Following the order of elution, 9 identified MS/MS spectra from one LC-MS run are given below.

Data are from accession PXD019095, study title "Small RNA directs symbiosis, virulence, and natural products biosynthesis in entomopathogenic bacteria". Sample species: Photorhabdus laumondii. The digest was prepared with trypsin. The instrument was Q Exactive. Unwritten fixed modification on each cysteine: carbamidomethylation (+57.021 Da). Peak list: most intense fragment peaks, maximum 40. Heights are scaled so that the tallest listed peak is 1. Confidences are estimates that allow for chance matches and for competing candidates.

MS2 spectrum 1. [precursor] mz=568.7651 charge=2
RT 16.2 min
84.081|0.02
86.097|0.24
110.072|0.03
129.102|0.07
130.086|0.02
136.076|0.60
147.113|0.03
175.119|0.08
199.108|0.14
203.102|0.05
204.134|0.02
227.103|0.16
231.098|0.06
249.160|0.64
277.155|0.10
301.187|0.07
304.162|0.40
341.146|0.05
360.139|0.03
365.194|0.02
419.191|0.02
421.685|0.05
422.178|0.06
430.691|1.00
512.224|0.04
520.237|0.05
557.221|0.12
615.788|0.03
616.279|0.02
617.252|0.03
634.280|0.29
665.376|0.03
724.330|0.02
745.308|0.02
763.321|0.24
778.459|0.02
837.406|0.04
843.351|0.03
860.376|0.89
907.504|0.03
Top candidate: LYPENTDER
Match probability: 99%
Could also be: nothing close
Chemical formula: C48H73N13O19 | Mass error: +0.9 ppm | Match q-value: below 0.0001 | Species: Photorhabdus laumondii | Observed mass: 1135.516 Da
Annotation: 86.097 [L/I immonium] | 136.076 [Y immonium] | 175.119 [y1+] | 199.108 [int(PE-CO)] | 227.103 [int(PE)] | 249.160 [a2+] | 277.155 [b2+] | 304.162 [y2+] | 341.146 [int(PEN)] | 419.191 [y3+] | 421.685 [y7-H2O++] | 422.178 [y7-NH3++] | 430.691 [y7++] | 512.224 [y8++] | 520.237 [y4+] | 557.221 [int(PENTD)] | 617.252 [y5-NH3+] | 634.280 [y5+] | 745.308 [y6-H2O+] | 763.321 [y6+] | 843.351 [y7-NH3+] | 860.376 [y7+]

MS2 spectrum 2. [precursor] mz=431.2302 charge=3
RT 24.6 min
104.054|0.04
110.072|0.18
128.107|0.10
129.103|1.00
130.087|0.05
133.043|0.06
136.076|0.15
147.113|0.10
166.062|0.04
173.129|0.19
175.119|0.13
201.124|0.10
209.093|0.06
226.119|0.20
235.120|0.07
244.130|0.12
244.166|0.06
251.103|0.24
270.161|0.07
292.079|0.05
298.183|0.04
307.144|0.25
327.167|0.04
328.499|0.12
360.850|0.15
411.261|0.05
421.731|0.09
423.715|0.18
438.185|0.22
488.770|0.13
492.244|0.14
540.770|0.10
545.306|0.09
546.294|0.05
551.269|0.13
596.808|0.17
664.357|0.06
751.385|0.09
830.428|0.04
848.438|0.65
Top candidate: VTDKPSLLMCK
Match probability: 99%
Could also be: nothing close
Chemical formula: C55H98N14O17S2 | Mass error: +0.9 ppm | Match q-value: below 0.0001 | Species: Photorhabdus laumondii | Observed mass: 1290.669 Da
Annotation: 104.054 [M immonium] | 129.103 [y1-H2O+] | 130.087 [y1-NH3+] | 133.043 [C(cam) immonium] | 147.113 [y1+] | 173.129 [a2+] | 201.124 [b2+] | 307.144 [y2+] | 411.261 [int(PSLL)] | 438.185 [y3+] | 488.770 [y8++] | 551.269 [y4+] | 596.808 [y10++] | 664.357 [y5+] | 751.385 [y6+] | 830.428 [y7-H2O+] | 848.438 [y7+]

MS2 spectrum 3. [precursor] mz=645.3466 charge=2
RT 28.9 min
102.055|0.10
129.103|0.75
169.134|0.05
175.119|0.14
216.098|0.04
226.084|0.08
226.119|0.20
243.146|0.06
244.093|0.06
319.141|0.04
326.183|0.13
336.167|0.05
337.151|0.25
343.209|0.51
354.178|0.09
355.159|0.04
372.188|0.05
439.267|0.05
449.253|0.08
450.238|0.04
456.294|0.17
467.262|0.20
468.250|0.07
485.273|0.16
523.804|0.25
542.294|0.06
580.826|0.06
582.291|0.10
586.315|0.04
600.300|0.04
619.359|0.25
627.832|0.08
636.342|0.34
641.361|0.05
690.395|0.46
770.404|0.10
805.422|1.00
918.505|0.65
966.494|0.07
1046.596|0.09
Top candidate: ENKLDAYIPAR
Match probability: 99%
Could also be: nothing close
Chemical formula: C57H92N16O18 | Mass error: +0.8 ppm | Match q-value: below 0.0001 | Species: Photorhabdus laumondii | Observed mass: 1288.679 Da
Annotation: 102.055 [a1+] | 175.119 [y1+] | 216.098 [a2+] | 226.084 [b2-H2O+] | 243.146 [int(NK)] | 244.093 [b2+] | 326.183 [y3-NH3+] | 343.209 [y3+] | 354.178 [b3-H2O+] | 355.159 [b3-NH3+] | 372.188 [b3+] | 439.267 [y4-NH3+] | 456.294 [y4+] | 467.262 [b4-H2O+] | 468.250 [b4-NH3+] | 485.273 [b4+] | 523.804 [y9++] | 580.826 [y10++] | 582.291 [b5-H2O+] | 600.300 [b5+] | 619.359 [y5+] | 636.342 [precursor-H2O++] | 690.395 [y6+] | 805.422 [y7+] | 918.505 [y8+] | 1046.596 [y9+]
Another precursor seems to contribute: KAEAAAVEPVSQFVDDKK (3+), giving 542.294 [b6+] | 641.361 [b7+] | 770.404 [b8+] | 966.494 [y8+]

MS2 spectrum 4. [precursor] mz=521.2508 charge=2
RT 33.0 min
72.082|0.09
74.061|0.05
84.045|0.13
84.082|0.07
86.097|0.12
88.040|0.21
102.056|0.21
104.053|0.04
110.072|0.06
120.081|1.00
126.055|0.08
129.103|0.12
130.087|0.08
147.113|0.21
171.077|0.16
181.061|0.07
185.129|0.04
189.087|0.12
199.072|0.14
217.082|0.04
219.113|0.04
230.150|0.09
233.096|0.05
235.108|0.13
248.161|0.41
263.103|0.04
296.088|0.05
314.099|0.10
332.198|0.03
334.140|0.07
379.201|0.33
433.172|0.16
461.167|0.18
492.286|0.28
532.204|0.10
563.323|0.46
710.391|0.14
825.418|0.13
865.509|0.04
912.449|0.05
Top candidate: ESDFALMTK
Match probability: 99%
Could also be: nothing close
Chemical formula: C45H72N10O16S | Mass error: +2.1 ppm | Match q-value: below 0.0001 | Species: Photorhabdus laumondii | Observed mass: 1040.487 Da
Annotation: 74.061 [T immonium] | 84.045 [E-H2O immonium] | 84.082 [K-NH3 immonium] | 86.097 [L/I immonium] | 88.040 [D immonium] | 102.056 [a1+] | 104.053 [M immonium] | 120.081 [F immonium] | 129.103 [y1-H2O+] | 130.087 [y1-NH3+] | 147.113 [y1+] | 185.129 [int(AL)] | 189.087 [a2+] | 199.072 [b2-H2O+] | 217.082 [b2+] | 219.113 [int(FA)] | 230.150 [y2-H2O+] | 233.096 [int(MT)] | 235.108 [int(DF-CO)] | 248.161 [y2+] | 263.103 [int(DF)] | 314.099 [b3-H2O+] | 332.198 [int(FAL)] | 334.140 [int(DFA)] | 379.201 [y3+] | 461.167 [b4-H2O+] | 492.286 [y4+] | 532.204 [b5-H2O+] | 563.323 [y5+] | 710.391 [y6+] | 825.418 [y7+] | 912.449 [y8+]

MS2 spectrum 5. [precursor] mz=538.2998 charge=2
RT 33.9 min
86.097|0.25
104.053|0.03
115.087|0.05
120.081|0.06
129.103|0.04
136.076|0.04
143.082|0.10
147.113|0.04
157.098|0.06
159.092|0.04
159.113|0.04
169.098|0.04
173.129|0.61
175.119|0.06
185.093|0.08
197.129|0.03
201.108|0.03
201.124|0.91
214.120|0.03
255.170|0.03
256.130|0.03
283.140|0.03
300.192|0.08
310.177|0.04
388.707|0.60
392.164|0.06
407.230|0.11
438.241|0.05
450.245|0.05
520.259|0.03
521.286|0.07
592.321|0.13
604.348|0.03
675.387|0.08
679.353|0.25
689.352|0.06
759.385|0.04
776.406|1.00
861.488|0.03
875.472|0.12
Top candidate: SIVPSAAFQR
Match probability: 99%
Could also be: nothing close
Chemical formula: C48H78N14O14 | Mass error: +2.7 ppm | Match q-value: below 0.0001 | Species: Photorhabdus laumondii | Observed mass: 1074.585 Da
Annotation: 86.097 [L/I immonium] | 115.087 [int(AA-CO)] | 120.081 [F immonium] | 143.082 [int(AA)] | 157.098 [int(PS-CO)] | 173.129 [a2+] | 175.119 [y1+] | 185.093 [int(PS)] | 197.129 [int(VP)] | 201.124 [b2+] | 256.130 [int(PSA)] | 300.192 [b3+] | 388.707 [y7++] | 438.241 [y8++] | 450.245 [y3+] | 521.286 [y4+] | 592.321 [y5+] | 679.353 [y6+] | 759.385 [y7-NH3+] | 776.406 [y7+] | 875.472 [y8+]

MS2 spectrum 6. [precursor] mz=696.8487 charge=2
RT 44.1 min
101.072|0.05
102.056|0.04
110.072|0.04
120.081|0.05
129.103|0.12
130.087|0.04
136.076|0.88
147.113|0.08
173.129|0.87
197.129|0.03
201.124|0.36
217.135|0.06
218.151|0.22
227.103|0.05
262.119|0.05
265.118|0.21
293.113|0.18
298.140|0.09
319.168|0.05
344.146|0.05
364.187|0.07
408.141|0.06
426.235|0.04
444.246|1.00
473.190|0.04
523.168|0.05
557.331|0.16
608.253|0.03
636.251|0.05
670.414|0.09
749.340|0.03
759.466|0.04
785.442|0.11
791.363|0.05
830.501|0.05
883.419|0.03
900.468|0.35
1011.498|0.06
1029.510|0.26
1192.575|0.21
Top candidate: SLYEDDLLPEAK
Match probability: 99%
Could also be: nothing close
Chemical formula: C62H97N13O23 | Mass error: +0.6 ppm | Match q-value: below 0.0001 | Species: Photorhabdus laumondii | Observed mass: 1391.683 Da
Annotation: 102.056 [E immonium] | 129.103 [y1-H2O+] | 130.087 [y1-NH3+] | 136.076 [Y immonium] | 147.113 [y1+] | 173.129 [a2+] | 201.124 [b2+] | 218.151 [y2+] | 227.103 [int(PE)] | 265.118 [int(YE-CO)] | 293.113 [int(YE)] | 298.140 [int(PEA)] | 344.146 [int(DDL)] | 364.187 [b3+] | 408.141 [int(YED)] | 426.235 [y4-H2O+] | 444.246 [y4+] | 473.190 [int(EDDL)] | 523.168 [int(YEDD)] | 557.331 [y5+] | 608.253 [b5+] | 670.414 [y6+] | 785.442 [y7+] | 900.468 [y8+] | 1011.498 [y9-H2O+] | 1029.510 [y9+] | 1192.575 [y10+]

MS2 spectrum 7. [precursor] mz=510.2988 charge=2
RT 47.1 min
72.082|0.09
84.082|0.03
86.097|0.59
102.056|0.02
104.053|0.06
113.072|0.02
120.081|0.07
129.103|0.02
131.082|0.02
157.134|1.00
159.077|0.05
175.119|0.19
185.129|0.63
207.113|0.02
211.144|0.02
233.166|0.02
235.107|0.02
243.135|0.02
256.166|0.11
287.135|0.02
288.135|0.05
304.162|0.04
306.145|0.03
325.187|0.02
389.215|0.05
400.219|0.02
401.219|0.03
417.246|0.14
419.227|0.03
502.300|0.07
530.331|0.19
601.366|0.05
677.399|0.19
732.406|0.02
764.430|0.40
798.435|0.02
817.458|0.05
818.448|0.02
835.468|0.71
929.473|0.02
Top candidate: ALASFIIER
Match probability: 99%
Could also be: nothing close
Chemical formula: C47H78N12O13 | Mass error: +1.9 ppm | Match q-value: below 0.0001 | Species: Photorhabdus laumondii | Observed mass: 1018.583 Da
Annotation: 86.097 [L/I immonium] | 102.056 [E immonium] | 120.081 [F immonium] | 131.082 [int(AS-CO)] | 157.134 [a2+] | 159.077 [int(AS)] | 175.119 [y1+] | 185.129 [b2+] | 207.113 [int(SF-CO)] | 235.107 [int(SF)] | 243.135 [int(IE)] | 256.166 [b3+] | 287.135 [y2-NH3+] | 288.135 [int(ASF-H2O)] | 304.162 [y2+] | 306.145 [int(ASF)] | 325.187 [b4-H2O+] | 400.219 [y3-NH3+] | 417.246 [y3+] | 419.227 [int(LASF)] | 530.331 [y4+] | 677.399 [y5+] | 764.430 [y6+] | 817.458 [y7-H2O+] | 818.448 [y7-NH3+] | 835.468 [y7+]

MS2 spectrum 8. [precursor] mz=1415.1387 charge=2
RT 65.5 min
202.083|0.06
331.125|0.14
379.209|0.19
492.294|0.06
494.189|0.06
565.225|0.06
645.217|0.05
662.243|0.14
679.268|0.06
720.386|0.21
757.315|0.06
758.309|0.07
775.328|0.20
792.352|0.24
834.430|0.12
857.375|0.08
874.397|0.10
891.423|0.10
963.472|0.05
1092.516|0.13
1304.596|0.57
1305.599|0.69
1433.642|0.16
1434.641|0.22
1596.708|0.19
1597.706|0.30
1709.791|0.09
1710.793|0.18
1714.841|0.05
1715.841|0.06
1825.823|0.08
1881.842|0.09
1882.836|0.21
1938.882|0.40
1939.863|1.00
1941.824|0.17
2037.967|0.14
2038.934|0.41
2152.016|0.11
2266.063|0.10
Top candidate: SNEYANLVGGDIYEPDEENPMLGFR
Match probability: 99%
Could also be: nothing close
Chemical formula: C123H181N31O44S | Mass error: +1.0 ppm | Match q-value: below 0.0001 | Species: Photorhabdus laumondii | Observed mass: 2828.263 Da
Annotation: 202.083 [b2+] | 331.125 [b3+] | 379.209 [y3+] | 492.294 [y4+] | 494.189 [b4+] | 565.225 [b5+] | 662.243 [b6-NH3+] | 679.268 [b6+] | 720.386 [y6+] | 775.328 [b7-NH3+] | 792.352 [b7+] | 834.430 [y7+] | 874.397 [b8-NH3+] | 891.423 [b8+] | 963.472 [y8+] | 1092.516 [y9+] | 1304.596 [y11+] | 1305.599 [y23-H2O++] | 1433.642 [y12+] | 1434.641 [y12+ iso1] | 1596.708 [y13+] | 1597.706 [y13+ iso1] | 1709.791 [y14+] | 1881.842 [y16+] | 1882.836 [y16+ iso1]

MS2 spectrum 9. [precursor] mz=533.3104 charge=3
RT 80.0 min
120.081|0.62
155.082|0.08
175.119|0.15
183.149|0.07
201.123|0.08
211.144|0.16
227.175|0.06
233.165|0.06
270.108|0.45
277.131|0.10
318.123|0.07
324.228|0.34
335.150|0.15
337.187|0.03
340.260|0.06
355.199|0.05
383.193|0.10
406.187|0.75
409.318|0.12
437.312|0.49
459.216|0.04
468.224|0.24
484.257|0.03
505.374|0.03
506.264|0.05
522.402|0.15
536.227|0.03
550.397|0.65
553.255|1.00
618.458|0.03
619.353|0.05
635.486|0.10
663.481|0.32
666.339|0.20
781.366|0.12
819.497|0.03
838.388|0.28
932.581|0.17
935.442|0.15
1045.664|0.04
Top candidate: IPLLLLPGDLFACR
Match probability: 99%
Could also be: nothing close
Chemical formula: C75H124N18O18S | Mass error: +2.0 ppm | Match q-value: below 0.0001 | Species: Photorhabdus laumondii | Observed mass: 1596.909 Da
Annotation: 120.081 [F immonium] | 155.082 [int(PG)] | 175.119 [y1+] | 183.149 [a2+] | 211.144 [b2+] | 227.175 [int(LL)] | 270.108 [int(PGD)] | 277.131 [y4++] | 318.123 [y2-NH3+] | 324.228 [b3+] | 335.150 [y2+] | 340.260 [int(LLL)] | 383.193 [int(LPGD)] | 406.187 [y3+] | 409.318 [a4+] | 437.312 [b4+] | 459.216 [y8-H2O++] | 468.224 [y8++] | 522.402 [a5+] | 536.227 [y4-NH3+] | 550.397 [b5+] | 553.255 [y4+] | 635.486 [a6+] | 663.481 [b6+] | 666.339 [y5+] | 781.366 [y6+] | 838.388 [y7+] | 932.581 [b9+] | 935.442 [y8+] | 1045.664 [b10+]